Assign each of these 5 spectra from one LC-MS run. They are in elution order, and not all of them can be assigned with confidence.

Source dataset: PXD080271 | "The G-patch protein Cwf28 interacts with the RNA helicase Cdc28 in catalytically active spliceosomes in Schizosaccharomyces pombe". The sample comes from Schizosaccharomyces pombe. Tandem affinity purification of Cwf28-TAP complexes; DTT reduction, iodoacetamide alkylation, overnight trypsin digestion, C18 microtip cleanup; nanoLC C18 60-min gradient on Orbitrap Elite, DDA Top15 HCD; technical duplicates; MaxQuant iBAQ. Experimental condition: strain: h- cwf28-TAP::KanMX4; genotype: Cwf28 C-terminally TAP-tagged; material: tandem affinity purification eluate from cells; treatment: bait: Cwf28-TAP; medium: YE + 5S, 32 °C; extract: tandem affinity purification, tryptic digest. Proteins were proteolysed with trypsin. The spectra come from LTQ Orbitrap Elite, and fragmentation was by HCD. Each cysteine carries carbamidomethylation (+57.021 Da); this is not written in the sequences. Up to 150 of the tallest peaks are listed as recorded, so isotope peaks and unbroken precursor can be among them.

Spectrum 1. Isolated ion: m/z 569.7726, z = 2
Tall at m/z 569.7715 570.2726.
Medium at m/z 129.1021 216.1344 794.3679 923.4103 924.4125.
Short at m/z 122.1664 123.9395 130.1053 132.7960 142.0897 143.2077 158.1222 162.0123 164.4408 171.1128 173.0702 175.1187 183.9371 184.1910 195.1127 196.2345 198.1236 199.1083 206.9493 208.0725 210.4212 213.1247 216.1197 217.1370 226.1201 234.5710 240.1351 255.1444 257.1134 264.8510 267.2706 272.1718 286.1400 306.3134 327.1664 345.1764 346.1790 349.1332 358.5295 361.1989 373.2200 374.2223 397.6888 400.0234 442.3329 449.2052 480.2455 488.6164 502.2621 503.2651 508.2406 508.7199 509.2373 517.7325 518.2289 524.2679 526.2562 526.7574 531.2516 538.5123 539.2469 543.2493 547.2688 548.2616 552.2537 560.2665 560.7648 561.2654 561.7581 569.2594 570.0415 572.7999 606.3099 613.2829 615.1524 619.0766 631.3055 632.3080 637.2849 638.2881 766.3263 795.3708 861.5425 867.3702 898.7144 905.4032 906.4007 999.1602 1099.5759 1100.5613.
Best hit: SKEYEETPR
Chance of being right: 99%
Next best: none found
Modifications: none
Precursor neutral mass: 1137.531 Da
Marked peaks:
y1 175.1187
b2-H2O 198.1236
b2-NH3 199.1083
b2 216.1344
b2 M+1 217.1370
y2-NH3 255.1444
y2 272.1718
b3-H2O 327.1664
b3 345.1764
b3 M+1 346.1790
y3 373.2200
y3 M+1 374.2223
y6^2 397.6888
a4 480.2455
y4 502.2621
y4 M+1 503.2651
b4 508.2406
y8^2 526.2562
y8^2 M+1 526.7574
precursor-H2O^2 560.7648
precursor-H2O^2 M+1 561.2654
precursor^2 569.7715
precursor^2 M+1 570.2726
y5 631.3055
y5 M+1 632.3080
b5 637.2849
b5 M+1 638.2881
b6 766.3263
y6 794.3679
y6 M+1 795.3708
b7 867.3702
y7-H2O 905.4032
y7-H2O M+1 906.4007
y7 923.4103
y7 M+1 924.4125

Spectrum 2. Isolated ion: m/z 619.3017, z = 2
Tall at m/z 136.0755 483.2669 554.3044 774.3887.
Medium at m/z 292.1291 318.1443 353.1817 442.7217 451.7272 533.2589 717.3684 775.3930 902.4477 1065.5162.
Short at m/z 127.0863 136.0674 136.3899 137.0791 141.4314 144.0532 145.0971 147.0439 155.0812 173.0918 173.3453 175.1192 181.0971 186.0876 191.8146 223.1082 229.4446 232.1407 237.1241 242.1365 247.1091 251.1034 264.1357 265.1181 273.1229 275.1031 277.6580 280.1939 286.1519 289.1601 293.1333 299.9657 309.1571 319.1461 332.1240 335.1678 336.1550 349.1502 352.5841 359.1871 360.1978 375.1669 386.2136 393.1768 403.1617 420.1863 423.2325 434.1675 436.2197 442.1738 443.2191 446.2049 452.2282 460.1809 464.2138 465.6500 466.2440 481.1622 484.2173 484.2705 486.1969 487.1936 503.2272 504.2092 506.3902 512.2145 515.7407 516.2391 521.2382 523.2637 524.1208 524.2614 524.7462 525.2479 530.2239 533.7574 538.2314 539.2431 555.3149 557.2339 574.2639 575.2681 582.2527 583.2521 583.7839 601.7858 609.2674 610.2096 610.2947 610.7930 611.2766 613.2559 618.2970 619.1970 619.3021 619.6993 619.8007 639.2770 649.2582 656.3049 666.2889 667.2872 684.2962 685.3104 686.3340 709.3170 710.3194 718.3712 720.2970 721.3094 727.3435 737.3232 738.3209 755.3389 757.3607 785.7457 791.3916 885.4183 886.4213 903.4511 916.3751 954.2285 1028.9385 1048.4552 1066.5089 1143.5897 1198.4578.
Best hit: ATYQGYAPPNR
Chance of being right: 99%
Next best: none found
Modifications: none
Precursor neutral mass: 1236.589 Da
Marked peaks:
Imm-Y 136.0755
Imm-Y M+1 137.0791
a2 145.0971
b2-H2O 155.0812
b2 173.0918
y1 175.1192
QG internal 186.0876
TY-CO internal 237.1241
TY-H2O internal 247.1091
YQ-CO internal 264.1357
TY internal 265.1181
y5^2 277.6580
y2 289.1601
YQ internal 292.1291
YQ internal M+1 293.1333
PPN internal 309.1571
b3-H2O 318.1443
b3-H2O M+1 319.1461
b3 336.1550
YQG internal 349.1502
y6^2 359.1871
TYQ-H2O internal 375.1669
y3 386.2136
TYQ internal 393.1768
QGYA internal 420.1863
a4 436.2197
b4-H2O 446.2049
y8^2 451.7272
y8^2 M+1 452.2282
b4 464.2138
y4-NH3 466.2440
y4 483.2669
y4 M+1 484.2705
b5-H2O 503.2272
b5-NH3 504.2092
YQGY internal 512.2145
b5 521.2382
y9-NH3^2 524.7462
y9-NH3^2 M+1 525.2479
y9^2 533.2589
y9^2 M+1 533.7574
y5 554.3044
y10^2 583.7839
precursor-H2O^2 610.2947
precursor-H2O^2 M+1 610.7930
precursor^2 619.3021
precursor^2 M+1 619.8007
a6 656.3049
b6-H2O 666.2889
b6-H2O M+1 667.2872
b6 684.2962
y6 717.3684
y6 M+1 718.3712
a7 727.3435
b7-H2O 737.3232
b7-H2O M+1 738.3209
b7 755.3389
y7-NH3 757.3607
y7 774.3887
y7 M+1 775.3930
y8-NH3 885.4183
y8-NH3 M+1 886.4213
y8 902.4477
y8 M+1 903.4511
y9 1065.5162

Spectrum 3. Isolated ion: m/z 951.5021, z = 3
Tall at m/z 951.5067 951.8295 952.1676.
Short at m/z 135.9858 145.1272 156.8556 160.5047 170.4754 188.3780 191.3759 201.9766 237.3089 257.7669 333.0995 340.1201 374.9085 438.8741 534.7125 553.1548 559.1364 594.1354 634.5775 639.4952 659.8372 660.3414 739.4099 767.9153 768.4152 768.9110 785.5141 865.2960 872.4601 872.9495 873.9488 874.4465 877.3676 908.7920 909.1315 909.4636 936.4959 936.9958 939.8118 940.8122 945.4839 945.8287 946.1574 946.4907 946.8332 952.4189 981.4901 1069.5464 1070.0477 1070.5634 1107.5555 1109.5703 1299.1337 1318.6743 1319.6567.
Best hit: KKETEVHEKPSQLPDSGLNYGLNIR
Chance of being right: 60%
Next best: none found
Precursor neutral mass: 2851.484 Da
Marked peaks:
y12^2 659.8372
y12^2 M+1 660.3414
b13^2 767.9153
b13^2 M+1 768.4152
b13^2 M+2 768.9110
y16^2 872.4601
b15^2 873.9488
b15^2 M+1 874.4465
y24^3 908.7920
y24^3 M+1 909.1315
y24^3 M+2 909.4636
y17^2 936.4959
y17^2 M+1 936.9958
precursor-H2O^3 945.4839
precursor-NH3^3 945.8287
precursor-NH3^3 M+1 946.1574
precursor-NH3^3 M+2 946.4907
precursor-NH3^3 M+3 946.8332
b8 981.4901
y19^2 1069.5464
y19^2 M+1 1070.0477
y12 1318.6743

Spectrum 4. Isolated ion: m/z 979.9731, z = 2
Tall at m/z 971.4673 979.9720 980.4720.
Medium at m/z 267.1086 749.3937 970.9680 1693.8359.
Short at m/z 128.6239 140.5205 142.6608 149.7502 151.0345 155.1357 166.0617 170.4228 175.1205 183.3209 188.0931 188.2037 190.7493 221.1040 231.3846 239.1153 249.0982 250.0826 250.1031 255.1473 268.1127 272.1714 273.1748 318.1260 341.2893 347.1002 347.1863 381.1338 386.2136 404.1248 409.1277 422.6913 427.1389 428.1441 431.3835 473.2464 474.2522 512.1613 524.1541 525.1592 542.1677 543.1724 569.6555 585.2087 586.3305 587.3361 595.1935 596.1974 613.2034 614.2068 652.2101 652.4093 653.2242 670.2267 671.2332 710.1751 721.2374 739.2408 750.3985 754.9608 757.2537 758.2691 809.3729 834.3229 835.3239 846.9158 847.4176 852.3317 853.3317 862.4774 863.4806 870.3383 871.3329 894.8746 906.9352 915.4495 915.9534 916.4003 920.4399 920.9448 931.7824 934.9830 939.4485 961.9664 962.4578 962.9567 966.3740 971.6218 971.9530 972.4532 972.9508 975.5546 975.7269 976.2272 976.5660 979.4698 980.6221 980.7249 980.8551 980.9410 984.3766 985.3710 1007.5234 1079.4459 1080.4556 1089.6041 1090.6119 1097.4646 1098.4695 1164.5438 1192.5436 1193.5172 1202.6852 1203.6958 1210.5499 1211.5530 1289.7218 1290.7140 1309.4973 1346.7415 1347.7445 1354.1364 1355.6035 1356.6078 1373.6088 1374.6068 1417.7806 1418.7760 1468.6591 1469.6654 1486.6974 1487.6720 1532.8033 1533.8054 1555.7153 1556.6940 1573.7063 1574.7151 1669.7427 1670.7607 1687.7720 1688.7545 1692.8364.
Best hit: EHCDAGSINLLYLSNPR
Chance of being right: 99%
Next best: none found
Modifications: only the fixed ones
Precursor neutral mass: 1957.932 Da
Marked peaks:
y1 175.1205
a2 239.1153
b2-H2O 249.0982
b2-H2O M+1 250.1031
y2-NH3 255.1473
b2 267.1086
b2 M+1 268.1127
y2 272.1714
y2 M+1 273.1748
CDA internal 347.1002
y3 386.2136
CDAG internal 404.1248
b3-H2O 409.1277
b3 427.1389
b3 M+1 428.1441
y4 473.2464
y4 M+1 474.2522
b4-H2O 524.1541
b4-H2O M+1 525.1592
b4 542.1677
b4 M+1 543.1724
a5 585.2087
y5 586.3305
y5 M+1 587.3361
b5-H2O 595.1935
b5-H2O M+1 596.1974
b5 613.2034
b5 M+1 614.2068
b6-H2O 652.2101
b6 670.2267
b6 M+1 671.2332
b7-H2O 739.2408
y6 749.3937
y6 M+1 750.3985
b7 757.2537
y15^2 846.9158
y15^2 M+1 847.4176
b8-H2O 852.3317
b8-H2O M+1 853.3317
y7 862.4774
y7 M+1 863.4806
b8 870.3383
y16-NH3^2 906.9352
y16^2 915.4495
y16^2 M+1 915.9534
b9-H2O 966.3740
precursor-H2O^2 970.9680
precursor-NH3^2 971.4673
y8 975.5546
y8 M+1 976.5660
precursor^2 979.9720
precursor^2 M+1 980.4720
b9 984.3766
b10-H2O 1079.4459
b10-H2O M+1 1080.4556
y9 1089.6041
y9 M+1 1090.6119
b10 1097.4646
b10 M+1 1098.4695
b11-H2O 1192.5436
b11-NH3 1193.5172
y10 1202.6852
y10 M+1 1203.6958
b11 1210.5499
b11 M+1 1211.5530
y11 1289.7218
y11 M+1 1290.7140
y12 1346.7415
y12 M+1 1347.7445
b12-H2O 1355.6035
b12-H2O M+1 1356.6078
b12 1373.6088
b12 M+1 1374.6068
y13 1417.7806
y13 M+1 1418.7760
b13-NH3 1469.6654
b13 1486.6974
y14 1532.8033
y14 M+1 1533.8054
b14-H2O 1555.7153
b14-NH3 1556.6940
b15 1687.7720
y15 1692.8364
y15 M+1 1693.8359

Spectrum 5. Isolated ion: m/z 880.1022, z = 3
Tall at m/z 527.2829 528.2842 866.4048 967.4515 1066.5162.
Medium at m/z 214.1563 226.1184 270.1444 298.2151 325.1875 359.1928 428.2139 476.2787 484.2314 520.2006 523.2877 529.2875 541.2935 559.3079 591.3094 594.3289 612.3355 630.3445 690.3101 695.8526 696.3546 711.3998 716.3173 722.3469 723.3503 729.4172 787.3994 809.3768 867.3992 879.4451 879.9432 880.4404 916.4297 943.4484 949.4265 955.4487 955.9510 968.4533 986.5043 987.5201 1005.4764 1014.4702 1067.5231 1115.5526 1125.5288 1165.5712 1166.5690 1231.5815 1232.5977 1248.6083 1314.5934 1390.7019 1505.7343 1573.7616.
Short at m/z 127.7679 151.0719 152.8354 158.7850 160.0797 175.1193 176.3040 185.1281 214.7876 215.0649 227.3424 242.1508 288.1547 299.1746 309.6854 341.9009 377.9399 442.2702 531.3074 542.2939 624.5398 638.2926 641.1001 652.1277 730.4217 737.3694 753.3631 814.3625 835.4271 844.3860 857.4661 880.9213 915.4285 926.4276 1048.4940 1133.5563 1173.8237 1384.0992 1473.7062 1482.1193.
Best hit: STVASLAVQEFDPQVVTGSMDSTIR
Chance of being right: 99%
Next best: none found
Modifications: none
Precursor neutral mass: 2637.285 Da
Marked peaks:
y1 175.1193
LA internal 185.1281
PQ internal 226.1184
b3-H2O 270.1444
b3 288.1547
PQV internal 325.1875
b4 359.1928
b5-H2O 428.2139
y4 476.2787
y9^2 484.2314
QEFD internal 520.2006
b6-H2O 541.2935
b6-H2O M+1 542.2939
b6 559.3079
y5 591.3094
b7-H2O 612.3355
b7 630.3445
y13^2 695.8526
y13^2 M+1 696.3546
b8-H2O 711.3998
y6 722.3469
b8 729.4172
b8 M+1 730.4217
y14^2 753.3631
y7 809.3768
b9 857.4661
y8 866.4048
y9-H2O 949.4265
y17^2 955.4487
y17^2 M+1 955.9510
y9 967.4515
y9 M+1 968.4533
b10 986.5043
y10-H2O 1048.4940
y10 1066.5162
y10 M+1 1067.5231
b11-H2O 1115.5526
y11 1165.5712
y11 M+1 1166.5690
b12-NH3 1231.5815
b12 1248.6083
y13 1390.7019
b14 1473.7062
y14 1505.7343